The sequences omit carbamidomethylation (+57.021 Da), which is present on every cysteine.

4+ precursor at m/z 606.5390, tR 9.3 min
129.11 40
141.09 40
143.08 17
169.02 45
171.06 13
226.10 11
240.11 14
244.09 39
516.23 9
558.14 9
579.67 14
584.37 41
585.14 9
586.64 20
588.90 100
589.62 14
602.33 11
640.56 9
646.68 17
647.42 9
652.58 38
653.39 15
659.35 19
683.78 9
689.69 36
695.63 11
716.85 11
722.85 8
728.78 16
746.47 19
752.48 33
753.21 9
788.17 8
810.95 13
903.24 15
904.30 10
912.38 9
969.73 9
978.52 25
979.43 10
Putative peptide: APAVEPTHSTDASQKDDDEGKPK - 99%
PTMs: none
Theoretical neutral mass: 2422.1248 Da
Bond coverage: 14 of 22
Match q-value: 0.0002
Peak annotations:
m/z 129.11: y1-H2O
m/z 141.09: a2
m/z 169.02: b2
m/z 226.10: y2-H2O
m/z 240.11: b3
m/z 244.09: y2
m/z 516.23: y9²⁺
m/z 558.14: y5
m/z 584.37: b17³⁺
m/z 586.64: y16³⁺
m/z 588.90: b12²⁺
m/z 602.33: prec-H2O⁴⁺
m/z 652.58: y18³⁺
m/z 659.35: y12²⁺
m/z 716.85: y13²⁺
m/z 728.78: y20³⁺
m/z 788.17: y7
m/z 810.95: y15²⁺
m/z 903.24: y8
m/z 904.30: y8 M+1
m/z 978.52: y18²⁺

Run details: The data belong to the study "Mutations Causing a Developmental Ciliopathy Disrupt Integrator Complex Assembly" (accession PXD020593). The study covers Drosophila melanogaster and Homo sapiens. The study identifies INTS13 germline variants in families with an oral-facial-digital ciliopathy and tests how they affect Integrator complex assembly. These runs are affinity pull-downs from nuclear extracts of S2 cells expressing tagged wild-type INTS13, the two patient-derived INTS13 variants, or INTS15, compared with control pull-downs, to identify co-purifying Integrator subunits. Recorded for this sample: strain: S2. Protease for the digest: trypsin. Measured on Orbitrap Fusion. Expect fragment mass errors of up to 0.5 m/z.